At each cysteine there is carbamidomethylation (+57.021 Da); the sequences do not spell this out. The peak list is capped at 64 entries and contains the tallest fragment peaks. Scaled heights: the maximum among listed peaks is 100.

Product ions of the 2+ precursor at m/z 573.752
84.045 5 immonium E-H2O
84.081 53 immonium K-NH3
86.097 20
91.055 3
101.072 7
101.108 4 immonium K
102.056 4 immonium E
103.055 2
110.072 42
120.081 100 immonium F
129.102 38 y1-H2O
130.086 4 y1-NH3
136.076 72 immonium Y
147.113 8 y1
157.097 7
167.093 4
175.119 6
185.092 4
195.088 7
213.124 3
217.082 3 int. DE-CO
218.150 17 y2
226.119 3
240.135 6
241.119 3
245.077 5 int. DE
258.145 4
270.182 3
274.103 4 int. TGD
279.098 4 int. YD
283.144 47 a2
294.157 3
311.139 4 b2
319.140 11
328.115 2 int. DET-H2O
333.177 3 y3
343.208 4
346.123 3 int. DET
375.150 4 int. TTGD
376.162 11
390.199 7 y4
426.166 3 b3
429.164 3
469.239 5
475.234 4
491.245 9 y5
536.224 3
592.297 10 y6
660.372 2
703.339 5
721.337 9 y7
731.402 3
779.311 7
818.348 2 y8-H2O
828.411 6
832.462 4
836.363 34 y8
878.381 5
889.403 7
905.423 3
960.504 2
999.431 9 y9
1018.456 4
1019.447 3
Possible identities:
1. FYDETTGDAK (confidence 99%)
Mods: none | Theoretical neutral mass: 1145.4877 Da | Cleavages seen: 9 of 9 | Observed mass: 1145.489 Da | Order not fixed by the main ion series: none

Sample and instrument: Peptides were generated by digestion with trypsin. Fragmented using HCD.